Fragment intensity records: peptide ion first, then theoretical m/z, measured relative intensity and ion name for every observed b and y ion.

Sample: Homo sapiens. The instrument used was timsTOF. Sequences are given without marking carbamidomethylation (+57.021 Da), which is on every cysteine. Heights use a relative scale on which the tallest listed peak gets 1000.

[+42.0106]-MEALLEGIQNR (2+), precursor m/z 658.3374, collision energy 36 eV
374.138,208 b3;
487.222,623 b4;
587.326,1000 y5;
716.369,662 y6;
829.453,554 y7;
942.537,323 y8

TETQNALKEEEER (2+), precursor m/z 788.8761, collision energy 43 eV
332.145,546 b3;
460.204,977 b4;
562.247,918 y4;
645.284,1000 b6;
691.289,221 y5;
819.384,465 y6;
932.468,1000 y7;
1003.505,977 y8;
1117.548,721 y9;
1245.607,221 y10

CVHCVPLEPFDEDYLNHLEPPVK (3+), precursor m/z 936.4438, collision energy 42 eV
343.234,957 y3;
397.165,483 b3;
440.287,509 y4;
498.225,483 b8 2+;
546.752,1000 b9 2+;
557.196,793 b4;
569.329,414 y5;
605.335,759 y10 2+;
656.264,759 b5;
662.848,612 y11 2+;
682.413,509 y6;
742.321,86 b12 2+;
753.317,396 b6;
866.401,362 b7;
906.944,629 y15 2+;
933.515,267 y8;
937.908,948 b15 2+;
971.465,362 y16 2+;
995.444,681 b8;
1046.599,310 y9;
1063.459,448 b17 2+;
1076.533,905 y18 2+;
1126.068,939 y19 2+;
1184.522,78 b19 2+;
1324.690,474 y11;
1331.109,646 b22 2+

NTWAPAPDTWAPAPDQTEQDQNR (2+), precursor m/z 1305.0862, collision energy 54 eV
417.220,648 y3;
473.214,689 b4;
532.247,865 y4;
641.304,1000 b6;
789.349,176 y6;
853.384,270 b8;
1140.511,149 b10;
1211.548,973 b11;
1230.535,189 y10;
1379.638,122 b13;
1398.624,635 y12

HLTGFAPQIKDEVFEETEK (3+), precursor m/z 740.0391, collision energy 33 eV
556.288,1000 b5;
627.298,675 y10 2+;
627.325,338 b6;
635.288,199 y5;
718.880,444 b13 2+;
782.357,543 y6;
852.436,298 b8;
965.520,437 b9;
984.483,470 y17 2+;
1010.468,252 y8

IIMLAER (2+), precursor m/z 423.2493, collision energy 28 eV
358.216,161 b3;
375.199,484 y3;
488.283,93 y4;
619.323,1000 y5;
732.407,290 y6

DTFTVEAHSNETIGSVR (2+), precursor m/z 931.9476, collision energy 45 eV
361.219,684 y3;
364.150,899 b3;
418.241,1000 y4;
465.198,886 b4;
564.266,266 b5;
693.309,607 b6;
761.415,443 y7;
764.346,240 b7;
875.458,494 y8;
901.405,139 b8;
962.490,734 y9;
988.437,557 b9;
1099.549,595 y10;
1170.586,532 y11;
1299.629,291 y12;
1332.570,544 b12

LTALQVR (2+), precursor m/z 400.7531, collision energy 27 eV
274.187,167 y2;
402.246,129 y3;
515.330,113 y4;
586.367,71 y5;
687.415,1000 y6

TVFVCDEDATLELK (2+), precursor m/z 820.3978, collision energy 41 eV
348.192,352 b3;
389.239,406 y3;
502.324,467 y4;
603.371,1000 y5;
607.291,385 b5;
674.408,258 y6;
789.435,423 y7;
918.478,313 y8;
966.387,143 b8;
1033.505,566 y9;
1193.535,143 y10;
1292.604,231 y11;
1439.672,110 y12

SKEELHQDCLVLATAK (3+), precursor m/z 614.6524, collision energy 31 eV
319.198,381 y3;
345.177,555 b3;
390.235,267 y4;
426.714,431 b7 2+;
474.219,505 b4;
484.228,510 b8 2+;
503.319,272 y5;
564.243,426 b9 2+;
587.304,248 b5;
602.387,450 y6;
620.785,282 b10 2+;
628.327,584 y11 2+;
670.319,480 b11 2+;
684.869,381 y12 2+;
715.471,272 y7;
724.362,416 b6;
726.861,45 b12 2+;
749.390,767 y13 2+;
812.904,99 b14 2+;
813.911,1000 y14 2+;
848.422,208 b15 2+;
875.502,480 y8;
990.529,233 y9;
1118.587,89 y10;
1240.563,257 b10;
1339.631,277 b11